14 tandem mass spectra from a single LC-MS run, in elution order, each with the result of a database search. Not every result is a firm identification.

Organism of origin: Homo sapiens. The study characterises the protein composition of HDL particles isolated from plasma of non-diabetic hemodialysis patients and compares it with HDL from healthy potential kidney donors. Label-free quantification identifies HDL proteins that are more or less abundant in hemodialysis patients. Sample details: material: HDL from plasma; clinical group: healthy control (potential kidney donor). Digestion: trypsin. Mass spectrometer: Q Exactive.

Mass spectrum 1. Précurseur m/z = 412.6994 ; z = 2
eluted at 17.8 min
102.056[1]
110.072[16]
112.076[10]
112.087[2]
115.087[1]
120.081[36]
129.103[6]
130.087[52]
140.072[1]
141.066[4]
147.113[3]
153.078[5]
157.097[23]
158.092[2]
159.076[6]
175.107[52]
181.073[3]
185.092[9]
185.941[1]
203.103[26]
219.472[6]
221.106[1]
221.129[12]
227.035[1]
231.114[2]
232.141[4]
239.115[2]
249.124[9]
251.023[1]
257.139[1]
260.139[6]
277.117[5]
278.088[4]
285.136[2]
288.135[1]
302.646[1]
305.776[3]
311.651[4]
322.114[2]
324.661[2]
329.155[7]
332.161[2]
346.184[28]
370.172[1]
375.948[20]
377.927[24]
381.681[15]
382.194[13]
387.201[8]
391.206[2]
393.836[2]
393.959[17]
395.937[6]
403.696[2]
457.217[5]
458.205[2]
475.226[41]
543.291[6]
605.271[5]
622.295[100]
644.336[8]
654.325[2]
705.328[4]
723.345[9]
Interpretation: TTFENGR, 0.99
Calculated monoisotopic mass: 823.3824 Da | Protein: Apolipoprotein D (APOD, P05090)
Explained peaks:
| m/z | ion |
|---|---|
| 622.30 | y5 |
| 175.11 | a2 |
| 475.23 | y4 |
| 120.08 | Imm-F |
| 346.18 | y3 |
| 203.10 | b2 |
| 221.13 | int(TF-CO) |
| 185.09 | b2-H2O |
| 723.35 | y6 |
| 249.12 | int(TF) |
| 329.16 | y3-NH3 |
| 277.12 | int(FE) |
| 457.22 | y4-H2O |
| 605.27 | y5-NH3 |
| 232.14 | y2 |
| 705.33 | y6-H2O |
| 311.65 | y5²⁺ |
| 158.09 | y1-NH3 |
| 231.11 | int(TF-H2O) |
| 112.09 | Imm-R-NH3 |
| 332.16 | b3-H2O |
| 403.70 | p-H2O²⁺ |
| 302.65 | y5-H2O²⁺ |
| 102.06 | Imm-E |

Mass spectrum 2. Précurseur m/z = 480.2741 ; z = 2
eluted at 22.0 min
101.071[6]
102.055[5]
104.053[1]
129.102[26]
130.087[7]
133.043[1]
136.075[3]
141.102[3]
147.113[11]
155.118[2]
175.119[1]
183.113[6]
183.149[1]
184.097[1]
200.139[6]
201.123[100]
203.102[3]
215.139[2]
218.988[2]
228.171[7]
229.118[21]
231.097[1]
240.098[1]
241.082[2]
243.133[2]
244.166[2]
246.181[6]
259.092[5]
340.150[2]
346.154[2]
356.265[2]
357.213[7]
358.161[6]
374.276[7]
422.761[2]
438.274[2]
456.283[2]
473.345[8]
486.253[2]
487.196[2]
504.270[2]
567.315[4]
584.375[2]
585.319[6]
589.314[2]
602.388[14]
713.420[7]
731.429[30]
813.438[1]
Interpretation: DLEEVVKK, 0.90; alternatively DLEEVKVK, 0.10
Calculated monoisotopic mass: 958.5335 Da | Protein: Putative uncharacterized protein MYH16 (MYH16, Q9H6N6)
Explained peaks (top candidate):
| m/z | ion |
|---|---|
| 201.12 | a2 |
| 731.43 | y6 |
| 129.10 | y1-H2O |
| 229.12 | b2 |
| 602.39 | y5 |
| 147.11 | y1 |
| 473.35 | y4 |
| 374.28 | y3 |
| 228.17 | int(VK) |
| 713.42 | y6-H2O |
| 130.09 | y1-NH3 |
| 357.21 | y6-H2O²⁺ |
| 358.16 | b3 |
| 102.06 | Imm-E |
| 259.09 | int(EE) |
| 215.14 | int(LE-CO) |
| 243.13 | int(LE) |
| 584.38 | y5-H2O |
| 422.76 | y7²⁺ |
| 340.15 | b3-H2O |
| 456.28 | int(EVVK) |
| 241.08 | int(EE-H2O) |
| 356.27 | y3-H2O |
| 231.10 | int(EE-CO) |
| 813.44 | b7 |

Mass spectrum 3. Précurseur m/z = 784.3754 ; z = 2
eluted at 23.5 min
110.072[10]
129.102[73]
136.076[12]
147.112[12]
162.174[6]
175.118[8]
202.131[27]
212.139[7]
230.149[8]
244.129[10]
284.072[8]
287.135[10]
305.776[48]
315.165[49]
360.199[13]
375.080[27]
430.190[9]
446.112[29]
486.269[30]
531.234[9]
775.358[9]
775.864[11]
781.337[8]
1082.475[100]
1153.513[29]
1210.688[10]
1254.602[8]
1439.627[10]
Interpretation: KTGQAPGFSYTDAN[Ammonia-loss]K, 0.75
Explained peaks:
| m/z | ion |
|---|---|
| 1082.48 | y10 |
| 129.10 | y1-H2O |
| 315.17 | y3 |
| 486.27 | b5 |
| 1153.51 | y11 |
| 136.08 | Imm-Y |
| 147.11 | y1 |
| 775.86 | p-NH3²⁺ |
| 1439.63 | y14 |
| 287.14 | int(TGQ) |
| 244.13 | y2 |
| 531.23 | y5 |
| 430.19 | y4 |
| 775.36 | p-H2O²⁺ |
| 230.15 | b2 |
| 781.34 | y7 |
| 212.14 | b2-H2O |

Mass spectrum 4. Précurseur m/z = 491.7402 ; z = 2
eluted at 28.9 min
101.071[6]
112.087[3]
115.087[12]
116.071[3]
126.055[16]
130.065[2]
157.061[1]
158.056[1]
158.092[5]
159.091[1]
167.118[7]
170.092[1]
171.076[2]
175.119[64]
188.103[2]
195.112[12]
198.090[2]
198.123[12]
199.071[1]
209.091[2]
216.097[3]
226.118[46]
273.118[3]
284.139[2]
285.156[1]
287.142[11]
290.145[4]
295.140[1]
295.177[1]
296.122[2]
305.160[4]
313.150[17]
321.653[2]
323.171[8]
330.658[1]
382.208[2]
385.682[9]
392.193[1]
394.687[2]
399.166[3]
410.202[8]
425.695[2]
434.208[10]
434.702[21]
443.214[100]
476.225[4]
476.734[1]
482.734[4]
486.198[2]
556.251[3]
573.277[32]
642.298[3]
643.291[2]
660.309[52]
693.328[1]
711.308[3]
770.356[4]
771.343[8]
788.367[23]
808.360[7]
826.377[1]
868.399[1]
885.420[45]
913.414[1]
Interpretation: PPQSPWDR, 0.99
Calculated monoisotopic mass: 981.4668 Da | Protein: Apolipoprotein A-I (APOA1, P02647)
Explained peaks:
| m/z | ion |
|---|---|
| 443.21 | y7²⁺ |
| 175.12 | y1 |
| 660.31 | y5 |
| 226.12 | int(PQ) |
| 885.42 | y7 |
| 573.28 | y4 |
| 788.37 | y6 |
| 434.70 | y7-NH3²⁺ |
| 313.15 | int(PQS) |
| 198.12 | int(PQ-CO) |
| 195.11 | b2 |
| 287.14 | y4²⁺ |
| 434.21 | y7-H2O²⁺ |
| 385.68 | y6-H2O²⁺ |
| 771.34 | y6-NH3 |
| 323.17 | b3 |
| 410.20 | b4 |
| 808.36 | b7 |
| 167.12 | a2 |
| 101.07 | Imm-Q |
| 158.09 | y1-NH3 |
| 305.16 | b3-H2O |
| 290.15 | y2 |
| 770.36 | y6-H2O |
| 476.23 | y3 |
| 482.73 | p-H2O²⁺ |
| 642.30 | y5-H2O |
| 112.09 | Imm-R-NH3 |
| 711.31 | int(PQSPWD) |
| 273.12 | y2-NH3 |
| 399.17 | int(PWD) |
| 216.10 | int(QS) |
| 556.25 | y4-NH3 |
| 382.21 | a4 |
| 486.20 | int(SPWD) |
| 188.10 | int(QS-CO) |
| 284.14 | int(PW) |
| 321.65 | y5-H2O²⁺ |
| 394.69 | y6²⁺ |
| 693.33 | b6 |
| 295.14 | int(PQS-H2O) |
| 392.19 | b4-H2O |
| 159.09 | Imm-W |
| 868.40 | y7-NH3 |
| 295.18 | a3 |
| 330.66 | y5²⁺ |

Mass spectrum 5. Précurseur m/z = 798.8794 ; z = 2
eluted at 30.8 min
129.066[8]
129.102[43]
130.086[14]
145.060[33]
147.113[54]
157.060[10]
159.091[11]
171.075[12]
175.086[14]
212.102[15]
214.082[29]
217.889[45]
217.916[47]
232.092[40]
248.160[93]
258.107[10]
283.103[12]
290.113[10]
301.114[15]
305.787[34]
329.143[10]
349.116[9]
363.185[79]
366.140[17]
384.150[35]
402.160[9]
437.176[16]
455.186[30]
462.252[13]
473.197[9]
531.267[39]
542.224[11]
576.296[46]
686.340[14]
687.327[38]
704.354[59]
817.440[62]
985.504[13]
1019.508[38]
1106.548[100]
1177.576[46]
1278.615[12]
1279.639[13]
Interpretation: SGSSTASW[Oxidation]IQNVDTK, 0.90
Calculated monoisotopic mass: 1595.7427 Da | Protein: Apolipoprotein B-100 (APOB, P04114)
Explained peaks:
| m/z | ion |
|---|---|
| 1106.55 | y9 |
| 248.16 | y2 |
| 363.19 | y3 |
| 817.44 | y7 |
| 704.35 | y6 |
| 147.11 | y1 |
| 576.30 | y5 |
| 1177.58 | y10 |
| 129.10 | y1-H2O |
| 232.09 | b3 |
| 687.33 | y6-NH3 |
| 1019.51 | y8 |
| 145.06 | b2 |
| 214.08 | b3-H2O |
| 301.11 | b4-H2O |
| 130.09 | y1-NH3 |
| 686.34 | y6-H2O |
| 462.25 | y4 |
| 1278.62 | y11 |
| 159.09 | Imm-W |
| 290.11 | int(SW[Oxidation]) |
| 329.14 | int(NVD) |
| 473.20 | b6-H2O |
| 402.16 | b5-H2O |

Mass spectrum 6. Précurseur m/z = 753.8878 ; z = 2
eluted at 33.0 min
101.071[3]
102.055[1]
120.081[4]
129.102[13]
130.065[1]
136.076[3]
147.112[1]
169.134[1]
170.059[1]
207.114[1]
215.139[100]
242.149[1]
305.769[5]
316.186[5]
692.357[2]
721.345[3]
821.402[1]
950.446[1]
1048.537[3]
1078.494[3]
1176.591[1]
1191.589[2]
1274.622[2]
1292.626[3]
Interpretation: AYKSELEEQLTPV, 0.99
Calculated monoisotopic mass: 1505.7613 Da | Protein: Apolipoprotein E (APOE, P02649)
Explained peaks:
| m/z | ion |
|---|---|
| 215.14 | y2 |
| 316.19 | y3 |
| 136.08 | Imm-Y |
| 1078.49 | b9 |
| 1292.63 | b11 |
| 101.07 | Imm-Q |
| 1274.62 | b11-H2O |
| 692.36 | b6 |
| 1191.59 | b10 |
| 102.06 | Imm-E |
| 821.40 | b7 |
| 950.45 | b8 |
| 207.11 | a2 |
| 242.15 | int(QL) |

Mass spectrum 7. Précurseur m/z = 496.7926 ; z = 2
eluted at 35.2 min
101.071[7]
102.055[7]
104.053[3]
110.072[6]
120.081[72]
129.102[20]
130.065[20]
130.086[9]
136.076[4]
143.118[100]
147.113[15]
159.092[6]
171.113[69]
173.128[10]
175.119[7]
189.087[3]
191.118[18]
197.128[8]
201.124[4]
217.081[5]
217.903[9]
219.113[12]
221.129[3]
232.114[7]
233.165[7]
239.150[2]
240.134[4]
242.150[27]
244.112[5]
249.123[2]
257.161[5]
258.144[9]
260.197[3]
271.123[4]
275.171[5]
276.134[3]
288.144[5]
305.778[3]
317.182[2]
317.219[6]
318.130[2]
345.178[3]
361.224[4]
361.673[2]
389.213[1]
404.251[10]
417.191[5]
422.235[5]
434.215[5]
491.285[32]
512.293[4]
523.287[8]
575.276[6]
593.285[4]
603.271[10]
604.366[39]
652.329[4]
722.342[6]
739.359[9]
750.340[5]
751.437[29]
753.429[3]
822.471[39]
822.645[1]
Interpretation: GLAFISSGLK, 0.99
Calculated monoisotopic mass: 991.5702 Da
Explained peaks:
| m/z | ion |
|---|---|
| 143.12 | a2 |
| 120.08 | Imm-F |
| 171.11 | b2 |
| 822.47 | y8 |
| 604.37 | y6 |
| 491.29 | y5 |
| 751.44 | y7 |
| 242.15 | b3 |
| 129.10 | y1-H2O |
| 191.12 | int(AF-CO) |
| 147.11 | y1 |
| 219.11 | int(AF) |
| 173.13 | int(IS-CO) |
| 404.25 | y4 |
| 258.14 | int(SGL) |
| 130.09 | y1-NH3 |
| 317.22 | y3 |
| 240.13 | int(SGL-H2O) |
| 201.12 | int(IS) |
| 345.18 | int(ISSG) |
| 260.20 | y2 |

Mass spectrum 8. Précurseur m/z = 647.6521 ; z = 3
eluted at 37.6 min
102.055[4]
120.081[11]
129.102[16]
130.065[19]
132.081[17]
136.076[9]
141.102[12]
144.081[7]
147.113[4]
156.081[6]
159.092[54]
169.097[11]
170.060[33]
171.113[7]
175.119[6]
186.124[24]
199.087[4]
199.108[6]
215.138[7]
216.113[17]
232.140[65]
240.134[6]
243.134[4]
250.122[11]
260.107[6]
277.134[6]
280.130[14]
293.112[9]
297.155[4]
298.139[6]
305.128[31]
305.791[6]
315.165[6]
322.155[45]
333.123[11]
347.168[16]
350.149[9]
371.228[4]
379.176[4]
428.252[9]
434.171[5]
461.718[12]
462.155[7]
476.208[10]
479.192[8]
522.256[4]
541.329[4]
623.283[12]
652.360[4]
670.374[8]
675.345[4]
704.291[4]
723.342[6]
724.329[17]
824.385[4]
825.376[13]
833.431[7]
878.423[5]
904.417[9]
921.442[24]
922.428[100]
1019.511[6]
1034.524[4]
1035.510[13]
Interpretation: WYEIEK[Carboxymethyl]IPTTFENGR, 0.75
Explained peaks:
| m/z | ion |
|---|---|
| 232.14 | y2 |
| 159.09 | Imm-W |
| 322.16 | a2 |
| 921.44 | y8 |
| 120.08 | Imm-F |
| 136.08 | Imm-Y |
| 350.15 | b2 |
| 904.42 | y8-NH3 |
| 479.19 | b3 |
| 723.34 | y6 |
| 175.12 | y1 |
| 675.35 | y11²⁺ |
| 102.06 | Imm-E |
| 824.39 | y7 |
| 1034.52 | y9 |

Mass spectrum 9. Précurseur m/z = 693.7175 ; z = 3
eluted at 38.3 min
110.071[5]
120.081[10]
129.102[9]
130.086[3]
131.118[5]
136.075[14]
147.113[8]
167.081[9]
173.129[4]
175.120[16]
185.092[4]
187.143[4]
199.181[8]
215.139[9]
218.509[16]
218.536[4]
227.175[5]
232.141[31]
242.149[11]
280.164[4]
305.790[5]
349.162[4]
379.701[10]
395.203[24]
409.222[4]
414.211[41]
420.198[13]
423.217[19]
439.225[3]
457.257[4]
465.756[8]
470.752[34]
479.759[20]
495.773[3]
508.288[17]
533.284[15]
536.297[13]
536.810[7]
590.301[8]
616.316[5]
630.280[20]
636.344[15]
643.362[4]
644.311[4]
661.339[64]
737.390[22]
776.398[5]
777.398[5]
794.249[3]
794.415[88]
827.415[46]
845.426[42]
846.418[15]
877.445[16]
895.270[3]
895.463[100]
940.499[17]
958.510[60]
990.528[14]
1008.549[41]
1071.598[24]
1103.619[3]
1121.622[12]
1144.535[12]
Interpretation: [Carbamidomethyl]-GPHALGAPSLLLTGTQLYGR, 0.45; alternatively GPH[Carbamidomethyl]ALGAPSLLLTGTQLYGR, 0.25
Explained peaks (top candidate):
| m/z | ion |
|---|---|
| 895.46 | y8 |
| 794.42 | y7 |
| 661.34 | b7 |
| 958.51 | b10 |
| 827.42 | b9-H2O |
| 845.43 | b9 |
| 414.21 | b9-H2O²⁺ |
| 1008.55 | y9 |
| 470.75 | b10-H2O²⁺ |
| 232.14 | y2 |
| 395.20 | y3 |
| 1071.60 | b11 |
| 737.39 | y6 |
| 479.76 | b10²⁺ |
| 423.22 | b9²⁺ |
| 508.29 | y4 |
| 940.50 | b10-H2O |
| 877.45 | y8-H2O |
| 175.12 | y1 |
| 636.34 | y5 |
| 533.28 | b5 |
| 990.53 | y9-H2O |
| 136.08 | Imm-Y |
| 536.30 | b11²⁺ |
| 420.20 | b4 |
| 1121.62 | y10 |
| 242.15 | int(QL) |
| 379.70 | b8²⁺ |
| 167.08 | int(PS-H2O) |
| 215.14 | int(LT) |
| 590.30 | b6 |
| 199.18 | int(LL-CO) |
| 110.07 | Imm-H |
| 776.40 | y7-H2O |
| 227.18 | int(LL) |
| 643.36 | b13²⁺ |
| 185.09 | int(PS) |
| 349.16 | b3 |
| 187.14 | int(LT-CO) |
| 439.23 | y8-H2O²⁺ |
| 495.77 | y9-H2O²⁺ |
| 1103.62 | y10-H2O |

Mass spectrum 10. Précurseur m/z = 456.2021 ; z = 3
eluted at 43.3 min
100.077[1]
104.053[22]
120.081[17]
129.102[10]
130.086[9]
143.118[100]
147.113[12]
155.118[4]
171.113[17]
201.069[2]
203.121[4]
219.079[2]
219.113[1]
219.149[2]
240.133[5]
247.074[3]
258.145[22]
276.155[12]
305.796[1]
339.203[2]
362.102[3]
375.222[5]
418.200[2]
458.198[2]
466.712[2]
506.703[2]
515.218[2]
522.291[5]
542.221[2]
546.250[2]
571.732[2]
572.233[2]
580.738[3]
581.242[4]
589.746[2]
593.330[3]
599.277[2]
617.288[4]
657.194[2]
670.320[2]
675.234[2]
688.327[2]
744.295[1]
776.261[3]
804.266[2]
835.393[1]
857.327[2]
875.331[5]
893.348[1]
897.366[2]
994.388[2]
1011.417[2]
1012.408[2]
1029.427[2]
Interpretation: unknown

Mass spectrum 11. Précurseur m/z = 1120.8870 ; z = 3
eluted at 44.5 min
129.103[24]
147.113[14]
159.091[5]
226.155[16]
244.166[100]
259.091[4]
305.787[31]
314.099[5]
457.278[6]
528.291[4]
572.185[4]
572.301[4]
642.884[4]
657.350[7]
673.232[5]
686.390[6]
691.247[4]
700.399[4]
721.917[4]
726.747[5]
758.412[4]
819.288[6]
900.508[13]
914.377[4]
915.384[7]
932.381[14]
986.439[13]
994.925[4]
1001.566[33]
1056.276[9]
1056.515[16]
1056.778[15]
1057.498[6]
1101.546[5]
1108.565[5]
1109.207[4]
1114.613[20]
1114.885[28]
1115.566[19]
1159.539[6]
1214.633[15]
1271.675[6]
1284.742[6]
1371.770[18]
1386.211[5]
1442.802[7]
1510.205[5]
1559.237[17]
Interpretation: ESDEETQIKVN[Deamidated]WEEEAASGLLTSLKDNVPK, 0.70; alternatively ESDEETQIKVNWEEEAASGLLTSLKDNVPK picked at isotope +1, 0.15
Protein: Apolipoprotein B-100 (APOB, P04114)
Explained peaks (top candidate):
| m/z | ion |
|---|---|
| 244.17 | y2 |
| 1001.57 | y9 |
| 1114.89 | p-H2O³⁺ |
| 129.10 | y1-H2O |
| 1371.77 | y13 |
| 1559.24 | b28²⁺ |
| 226.16 | y2-H2O |
| 932.38 | b8 |
| 147.11 | y1 |
| 900.51 | y8 |
| 986.44 | b17-H2O²⁺ |
| 915.38 | b15-H2O²⁺ |
| 1442.80 | y14 |
| 1271.68 | y23²⁺ |
| 1284.74 | y12 |
| 686.39 | y13²⁺ |
| 457.28 | y4 |
| 819.29 | b7 |
| 1159.54 | b10 |
| 1101.55 | y20²⁺ |
| 673.23 | b6-H2O |
| 159.09 | Imm-W |
| 1386.21 | y25²⁺ |
| 314.10 | b3-H2O |
| 914.38 | b8-H2O |
| 572.30 | y5 |
| 691.25 | b6 |
| 721.92 | y14²⁺ |
| 572.19 | b5-H2O |
| 642.88 | y12²⁺ |
| 259.09 | int(EE) |
| 700.40 | y6 |

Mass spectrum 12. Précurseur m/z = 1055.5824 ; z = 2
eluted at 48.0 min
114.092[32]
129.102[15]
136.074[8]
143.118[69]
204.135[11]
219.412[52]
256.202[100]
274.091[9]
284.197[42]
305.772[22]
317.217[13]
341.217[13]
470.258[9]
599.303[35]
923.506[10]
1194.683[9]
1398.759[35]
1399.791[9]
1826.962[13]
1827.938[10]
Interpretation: [Carbamidomethyl]-ILGEELGFASLHDLQLLGK, 0.35
Explained peaks:
| m/z | ion |
|---|---|
| 256.20 | a2 |
| 143.12 | a1 |
| 284.20 | b2 |
| 1398.76 | y13 |
| 599.30 | b5 |
| 129.10 | y1-H2O |
| 1826.96 | y17 |
| 341.22 | b3 |
| 317.22 | y3 |
| 204.14 | y2 |
| 470.26 | b4 |
| 1194.68 | y11 |

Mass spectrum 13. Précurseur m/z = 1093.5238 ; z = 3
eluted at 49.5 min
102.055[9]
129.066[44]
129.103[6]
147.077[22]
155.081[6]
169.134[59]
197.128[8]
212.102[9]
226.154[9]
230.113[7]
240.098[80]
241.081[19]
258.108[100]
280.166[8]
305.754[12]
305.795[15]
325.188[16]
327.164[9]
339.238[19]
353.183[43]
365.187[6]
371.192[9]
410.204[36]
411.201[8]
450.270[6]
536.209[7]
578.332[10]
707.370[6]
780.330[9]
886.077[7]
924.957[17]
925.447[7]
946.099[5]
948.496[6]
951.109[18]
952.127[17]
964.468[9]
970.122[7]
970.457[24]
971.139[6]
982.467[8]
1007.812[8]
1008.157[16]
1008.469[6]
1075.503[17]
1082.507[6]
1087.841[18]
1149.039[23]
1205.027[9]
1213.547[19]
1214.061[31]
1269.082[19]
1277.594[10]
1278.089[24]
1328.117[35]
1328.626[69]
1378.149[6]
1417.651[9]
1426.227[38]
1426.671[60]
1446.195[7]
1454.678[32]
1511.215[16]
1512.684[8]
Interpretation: EQLGPVTQEFWDNLEK[Carbamidomethyl]ETEGLRQEMSK, 0.10; alternatively EQLGPVTQEFWDNLEKETE[Carbamidomethyl]GLRQEMSK, 0.10; alternatively EQLGPVTQEFWDNLEKE[Carbamidomethyl]TEGLRQEMSK, 0.10; alternatively EQLGPVTQEFWDNLE[Carbamidomethyl]KETEGLRQEMSK, 0.05
Explained peaks (top candidate):
| m/z | ion |
|---|---|
| 258.11 | b2 |
| 240.10 | b2-H2O |
| 1328.63 | y21²⁺ 13C |
| 169.13 | int(PV-CO) |
| 353.18 | b3-H2O |
| 410.20 | b4-H2O |
| 1328.12 | y21²⁺ |
| 1454.68 | y24²⁺ |
| 1278.09 | y20²⁺ 13C |
| 970.46 | y24³⁺ 13C |
| 1149.04 | y18²⁺ |
| 1269.08 | y20-NH3²⁺ |
| 1213.55 | y19²⁺ |
| 241.08 | b2-NH3 |
| 1087.84 | p-NH3³⁺ |
| 924.96 | y15²⁺ |
| 1075.50 | y17²⁺ |
| 1511.22 | y25²⁺ |
| 1277.59 | y20²⁺ |
| 102.06 | a1 |
| 1417.65 | y23-NH3²⁺ |
| 371.19 | b3 |
| 964.47 | b9-H2O |
| 197.13 | int(PV) |
| 982.47 | b9 |
| 970.12 | y24³⁺ |
| 230.11 | a2 |
| 1446.20 | y24-NH3²⁺ |
| 155.08 | int(GP) |
| 948.50 | y8 |
| 365.19 | y3 |
| 707.37 | b7-H2O |
| 129.10 | y1-H2O |

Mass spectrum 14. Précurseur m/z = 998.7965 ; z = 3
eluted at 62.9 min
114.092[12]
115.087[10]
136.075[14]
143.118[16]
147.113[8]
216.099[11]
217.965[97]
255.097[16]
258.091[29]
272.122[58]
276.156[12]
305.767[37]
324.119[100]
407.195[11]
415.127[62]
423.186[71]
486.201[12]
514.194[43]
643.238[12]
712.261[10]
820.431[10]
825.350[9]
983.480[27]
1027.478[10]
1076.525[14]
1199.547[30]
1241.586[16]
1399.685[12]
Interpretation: [Formyl]-EPC[Carbamidomethyl]VESLVSQYFQTVTDYGKDLMEK, 0.90
Calculated monoisotopic mass: 2993.3674 Da | Protein: Apolipoprotein A-II (APOA2, P02652)
Explained peaks:
| m/z | ion |
|---|---|
| 415.13 | b3 |
| 514.19 | b4 |
| 1199.55 | y10 |
| 983.48 | y8 |
| 255.10 | b2 |
| 1076.53 | y18²⁺ |
| 136.08 | Imm-Y |
| 486.20 | a4 |
| 643.24 | b5 |
| 276.16 | y2 |
| 1399.69 | y12 |
| 407.20 | y3 |
| 820.43 | y7 |
| 712.26 | b6-H2O |
| 825.35 | b7-H2O |
| 147.11 | y1 |